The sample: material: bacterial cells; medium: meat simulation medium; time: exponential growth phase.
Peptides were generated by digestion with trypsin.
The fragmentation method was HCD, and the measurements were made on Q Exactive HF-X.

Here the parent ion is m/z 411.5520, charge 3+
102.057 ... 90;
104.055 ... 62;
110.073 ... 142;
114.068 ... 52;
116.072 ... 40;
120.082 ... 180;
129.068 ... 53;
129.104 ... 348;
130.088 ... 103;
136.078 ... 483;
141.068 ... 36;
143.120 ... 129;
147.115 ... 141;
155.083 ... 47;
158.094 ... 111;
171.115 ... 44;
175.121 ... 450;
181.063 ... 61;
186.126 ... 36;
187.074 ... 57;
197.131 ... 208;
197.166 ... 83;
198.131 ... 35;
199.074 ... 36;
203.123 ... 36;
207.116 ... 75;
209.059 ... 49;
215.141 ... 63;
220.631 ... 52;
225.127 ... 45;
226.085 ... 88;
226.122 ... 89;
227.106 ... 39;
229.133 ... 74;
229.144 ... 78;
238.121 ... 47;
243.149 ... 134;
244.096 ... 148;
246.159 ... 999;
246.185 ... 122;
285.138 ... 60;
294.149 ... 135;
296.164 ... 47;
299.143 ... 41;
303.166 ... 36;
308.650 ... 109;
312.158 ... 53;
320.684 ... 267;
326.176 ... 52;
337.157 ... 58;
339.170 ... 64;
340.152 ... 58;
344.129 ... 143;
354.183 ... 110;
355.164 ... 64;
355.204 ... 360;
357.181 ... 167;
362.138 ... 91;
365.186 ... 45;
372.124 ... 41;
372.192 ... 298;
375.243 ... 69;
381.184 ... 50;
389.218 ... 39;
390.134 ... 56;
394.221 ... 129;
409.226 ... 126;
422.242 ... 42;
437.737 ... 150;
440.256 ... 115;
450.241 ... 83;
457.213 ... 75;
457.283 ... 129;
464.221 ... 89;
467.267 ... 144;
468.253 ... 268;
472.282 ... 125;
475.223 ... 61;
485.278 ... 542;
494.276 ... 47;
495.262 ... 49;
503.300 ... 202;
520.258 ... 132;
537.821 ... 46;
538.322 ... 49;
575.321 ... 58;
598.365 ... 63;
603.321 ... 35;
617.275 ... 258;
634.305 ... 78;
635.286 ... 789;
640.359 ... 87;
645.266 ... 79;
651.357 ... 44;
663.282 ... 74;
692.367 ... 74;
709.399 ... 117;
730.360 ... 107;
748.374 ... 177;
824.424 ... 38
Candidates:
1) KNEIIN[Ammonia-loss]EYAR, 0.75
2) other, 0.25
Neutral mass: 1231.634 Da
Peaks accounted for: 102.057 = E immonium; 136.078 = Y immonium; 158.094 = y(1)-NH3; 175.121 = y(1); 226.085 = internal-NE-H2O; 226.122 = b(2)-NH3; 229.133 = y(2)-NH3; 243.149 = b(2); 244.096 = internal-NE; 246.159 = y(2); 339.170 = internal-NEI-H2O; 354.183 = b(3)-H2O; 355.164 = b(3)-NH3; 357.181 = internal-NEI; 372.124 = internal-N[Ammonia-loss]EY-H2O; 372.192 = b(3); 390.134 = internal-N[Ammonia-loss]EY; 409.226 = y(3); 457.283 = a(4); 467.267 = b(4)-H2O; 468.253 = b(4)-NH3; 485.278 = b(4); 520.258 = y(4)-H2O; 598.365 = b(5); 617.275 = y(5)-H2O; 635.286 = y(5); 730.360 = y(6)-H2O; 748.374 = y(6); 824.424 = b(7)